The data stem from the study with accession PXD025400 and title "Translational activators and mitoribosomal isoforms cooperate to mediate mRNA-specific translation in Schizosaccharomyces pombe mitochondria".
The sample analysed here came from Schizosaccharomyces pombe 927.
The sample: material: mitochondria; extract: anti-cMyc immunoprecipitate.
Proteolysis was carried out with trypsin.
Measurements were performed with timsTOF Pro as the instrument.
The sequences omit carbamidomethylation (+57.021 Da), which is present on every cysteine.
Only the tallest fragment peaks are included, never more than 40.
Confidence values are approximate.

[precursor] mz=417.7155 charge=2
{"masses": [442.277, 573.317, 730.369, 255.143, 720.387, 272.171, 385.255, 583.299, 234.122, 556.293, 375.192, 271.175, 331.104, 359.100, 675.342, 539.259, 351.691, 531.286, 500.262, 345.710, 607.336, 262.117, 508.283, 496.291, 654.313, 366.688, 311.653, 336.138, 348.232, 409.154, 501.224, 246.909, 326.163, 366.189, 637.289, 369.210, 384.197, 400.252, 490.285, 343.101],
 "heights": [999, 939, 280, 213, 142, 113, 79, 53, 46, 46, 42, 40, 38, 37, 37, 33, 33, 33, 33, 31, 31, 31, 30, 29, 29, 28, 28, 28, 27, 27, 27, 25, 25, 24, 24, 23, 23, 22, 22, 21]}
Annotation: 234.122 a2, 255.143 y2-NH3, 262.117 b2, 272.171 y2, 336.138 internal FMG, 385.255 y3, 442.277 y4, 556.293 y5-NH3, 573.317 y5, 720.387 y6
Possible identities:
#1 NFMGLPR (0.99)
Formula: C37H59N11O9S
Theoretical neutral mass: 833.4218 Da
Error: -6.4 ppm
Intensity explained: 70%
Cleavages seen: 5 of 6
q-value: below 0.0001
Source protein: Phospholipid scramblase family protein C343.06c (SPAC343.06c, Q9UT84)
Precursor neutral mass: 833.416 Da